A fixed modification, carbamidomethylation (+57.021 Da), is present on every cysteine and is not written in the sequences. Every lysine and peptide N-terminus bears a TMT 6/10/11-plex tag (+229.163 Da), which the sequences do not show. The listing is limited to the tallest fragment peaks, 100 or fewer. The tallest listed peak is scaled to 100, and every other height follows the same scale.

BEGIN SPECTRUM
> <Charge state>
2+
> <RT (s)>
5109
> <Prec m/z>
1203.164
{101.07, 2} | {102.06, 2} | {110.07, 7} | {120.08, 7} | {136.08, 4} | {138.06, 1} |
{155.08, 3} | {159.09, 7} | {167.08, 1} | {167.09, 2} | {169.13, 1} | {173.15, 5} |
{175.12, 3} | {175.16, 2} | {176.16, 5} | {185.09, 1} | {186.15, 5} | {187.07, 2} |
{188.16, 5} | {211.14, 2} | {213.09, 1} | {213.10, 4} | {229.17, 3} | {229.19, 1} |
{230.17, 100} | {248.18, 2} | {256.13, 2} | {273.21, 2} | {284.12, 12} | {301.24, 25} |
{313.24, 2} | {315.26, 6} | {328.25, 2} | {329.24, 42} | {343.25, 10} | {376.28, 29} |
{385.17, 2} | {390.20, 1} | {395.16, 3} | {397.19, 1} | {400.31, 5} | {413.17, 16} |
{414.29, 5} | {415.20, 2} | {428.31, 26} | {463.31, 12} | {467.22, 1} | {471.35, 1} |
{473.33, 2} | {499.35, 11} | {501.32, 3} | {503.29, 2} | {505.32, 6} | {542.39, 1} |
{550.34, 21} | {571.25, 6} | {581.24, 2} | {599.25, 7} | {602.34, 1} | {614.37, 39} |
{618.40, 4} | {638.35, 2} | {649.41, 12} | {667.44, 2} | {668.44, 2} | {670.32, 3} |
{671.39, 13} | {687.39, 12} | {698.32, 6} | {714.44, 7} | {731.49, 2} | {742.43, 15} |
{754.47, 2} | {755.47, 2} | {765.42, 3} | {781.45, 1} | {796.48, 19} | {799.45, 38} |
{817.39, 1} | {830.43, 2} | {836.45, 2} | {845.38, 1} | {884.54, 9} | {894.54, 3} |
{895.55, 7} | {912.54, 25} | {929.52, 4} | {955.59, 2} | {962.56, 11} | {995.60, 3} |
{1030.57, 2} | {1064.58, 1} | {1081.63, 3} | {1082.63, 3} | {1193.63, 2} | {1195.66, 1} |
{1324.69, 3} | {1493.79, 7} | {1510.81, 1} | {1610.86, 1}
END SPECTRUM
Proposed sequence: VVADGAGLPGEEWVFVSSK (99%)
Modifications: only the fixed ones
Calculated mass: 2404.3044 Da
Cleavages seen: 16 of 18
Observed mass: 2404.313 Da
Order not shown by the fragments: P9-E11
Annotation:
tag ion	230.17
b1	329.24
b4	614.37
b7	799.45
y1	376.28
b2	428.31
a1	301.24
b8	912.54
y3	550.34
y5	796.48
internal-PGEE	413.17
b6	742.43
b5	671.39
y2	463.31
internal-PGE	284.12
y4	649.41
b3	499.35
a8	884.54
imm. F	120.08
internal-PGEEW	599.25
a6	714.44
y11	1493.79
y6	895.55
imm. W	159.09
internal-PGEEWV	698.32
a2	400.31
y7 iso1	1082.63
internal-PG	155.08
b12	1324.69
y7	1081.63
imm. E	102.06
internal-EWV	415.20
internal-LP	211.14
y8-17	1193.63
internal-AD	187.07
internal-EWV-18	397.19
a3	471.35
b11	1195.66
b7-18	781.45

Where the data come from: The sample comes from Mus musculus. Sample conditions: material: skeletal muscle. Protease for the digest: trypsin. Spectra from Q Exactive HF.